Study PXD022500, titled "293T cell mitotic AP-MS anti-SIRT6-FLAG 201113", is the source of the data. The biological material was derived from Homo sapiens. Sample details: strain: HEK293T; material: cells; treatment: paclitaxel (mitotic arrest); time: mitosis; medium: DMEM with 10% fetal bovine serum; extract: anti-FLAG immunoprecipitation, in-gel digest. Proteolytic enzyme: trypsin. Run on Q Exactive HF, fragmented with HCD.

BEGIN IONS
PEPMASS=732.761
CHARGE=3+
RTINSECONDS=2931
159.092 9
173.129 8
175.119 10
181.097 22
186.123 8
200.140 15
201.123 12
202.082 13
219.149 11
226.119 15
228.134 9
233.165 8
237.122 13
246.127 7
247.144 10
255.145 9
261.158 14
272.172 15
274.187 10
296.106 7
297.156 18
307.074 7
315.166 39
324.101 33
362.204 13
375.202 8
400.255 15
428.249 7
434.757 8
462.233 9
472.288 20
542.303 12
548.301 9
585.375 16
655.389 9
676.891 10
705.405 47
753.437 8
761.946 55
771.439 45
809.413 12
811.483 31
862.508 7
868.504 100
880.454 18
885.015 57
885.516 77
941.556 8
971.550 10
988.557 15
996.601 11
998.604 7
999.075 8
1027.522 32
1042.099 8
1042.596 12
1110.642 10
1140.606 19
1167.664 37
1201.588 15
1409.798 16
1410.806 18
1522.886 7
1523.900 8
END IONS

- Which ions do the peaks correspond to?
  y1 = 175.119, y2 = 272.172, y4 = 472.288, y5 = 585.375, y7 = 868.504, y7^2 = 434.757, y8 = 996.601, y9 = 1110.642, y10 = 1167.664, y11^2 = 676.891, y12 = 1409.798, y12^2 = 705.405, y13 = 1522.886, y13^2 = 761.946, y14^2 = 811.483, y15^2 = 885.015, y16^2 = 941.556, y18^2 = 1042.099, b2 = 201.123, b3 = 315.166, b4 = 428.249, y2-NH3 = 255.145, y4-NH3^2 = 228.134, y6-H2O = 753.437, b3-H2O = 297.156, a2 = 173.129, a4 = 400.255, internal SN = 202.082, internal FV-CO = 219.149, internal IF-CO = 233.165, internal FV = 247.144, internal IF = 261.158, internal NIF = 375.202, internal SNIF = 462.233, immonium W = 159.092, y15^2 iso1 = 885.516, y18^2 iso1 = 1042.596, y12 iso1 = 1410.806, y13 iso1 = 1523.900

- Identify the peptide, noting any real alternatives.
  LSNIFVIGK(cam)GNKPWISLPR
Conf.: strong

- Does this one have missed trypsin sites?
  No, none.

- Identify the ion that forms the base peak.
  m/z 868.504, ion y7, the last 7 residues (PWISLPR), charge 1+.

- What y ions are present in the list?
  y1, y2, y4, y5, y7, y8, y9, y10, y11, y12, y13, y14, y15, y16 and y18.

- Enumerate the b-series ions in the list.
  b2, b3 and b4.